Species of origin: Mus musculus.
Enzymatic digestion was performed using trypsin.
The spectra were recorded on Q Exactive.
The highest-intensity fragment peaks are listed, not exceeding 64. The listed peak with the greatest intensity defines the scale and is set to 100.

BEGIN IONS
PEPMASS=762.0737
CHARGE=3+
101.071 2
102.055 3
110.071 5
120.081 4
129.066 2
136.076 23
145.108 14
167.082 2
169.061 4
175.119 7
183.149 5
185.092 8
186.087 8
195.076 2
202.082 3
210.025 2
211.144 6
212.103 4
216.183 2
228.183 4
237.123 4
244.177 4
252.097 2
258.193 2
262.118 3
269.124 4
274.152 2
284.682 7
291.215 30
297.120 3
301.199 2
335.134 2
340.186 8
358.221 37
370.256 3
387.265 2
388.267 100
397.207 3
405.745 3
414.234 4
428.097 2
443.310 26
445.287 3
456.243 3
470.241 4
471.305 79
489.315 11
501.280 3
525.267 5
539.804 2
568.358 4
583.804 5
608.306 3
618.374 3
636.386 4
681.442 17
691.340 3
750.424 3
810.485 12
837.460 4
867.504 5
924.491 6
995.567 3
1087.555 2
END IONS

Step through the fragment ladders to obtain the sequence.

Precursor at m/z 762.0737 and 3+, hence neutral mass 2283.199 Da.

The y series goes from the C-terminus, and its starting value is water plus a proton (19.018):
y1 291.215: +272.197 = K(+144.10)
y2 388.267: +97.052 = P
y3 489.315: +101.048 = T
y4 636.386: +147.071 = F
y5 750.424: +114.038 = N
y6 837.460: +87.036 = S
y7 924.491: +87.031 = S
y8 1087.555: +163.064 = Y
The last y ion falls 1196.65 short of MH+, which corresponds to an unresolved gap

The b ladder begins at 1.007 (a proton) and is read from the N-terminus:
b1 244.177: +243.170 = V with the terminal +144.10
b2 358.221: +114.044 = N
b3 471.305: +113.084 = L/I
b4 568.358: +97.053 = P
b5 681.442: +113.084 = L/I
b6 810.485: +129.043 = E
b7 867.504: +57.019 = G
b8 995.567: +128.063 = Q

Between the cleavages of b 995.567 and y 1087.555, by the precursor mass: 202.09 = possibly A + M, or T + T

Reading, N- to C-terminus: [+144.1021]-VNLPLEGQ<gap 202.09>YSSNFTPK[+144.1021] (unresolved stretches are given as masses). Read L as L or I.

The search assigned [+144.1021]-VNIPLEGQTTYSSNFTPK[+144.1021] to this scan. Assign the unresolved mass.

202.09 = TT (calculated 202.095)
Calculated mass 2283.199 Da; observed 2283.199 Da.

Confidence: 0.99
Fragment matches: 291.215 = y_1, 388.267 = y_2, 489.315 = y_3, 636.386 = y_4, 750.424 = y_5, 837.460 = y_6, 924.491 = y_7, 1087.555 = y_8, 244.177 = b_1, 358.221 = b_2, 471.305 = b_3, 568.358 = b_4, 681.442 = b_5, 810.485 = b_6, 867.504 = b_7, 995.567 = b_8, 370.256 = y_2-H2O, 618.374 = y_4-H2O, 216.183 = a_1, 443.310 = a_3, 183.149 = internal IP-CO, 186.087 = internal GQ, 202.082 = internal SN, 211.144 = internal IP, 262.118 = internal NF, 340.186 = internal PLE, 397.207 = internal PLEG, 525.267 = internal PLEGQ, 101.071 = immonium Q, 102.055 = immonium E, 120.081 = immonium F, 136.076 = immonium Y, 145.108 = intact tag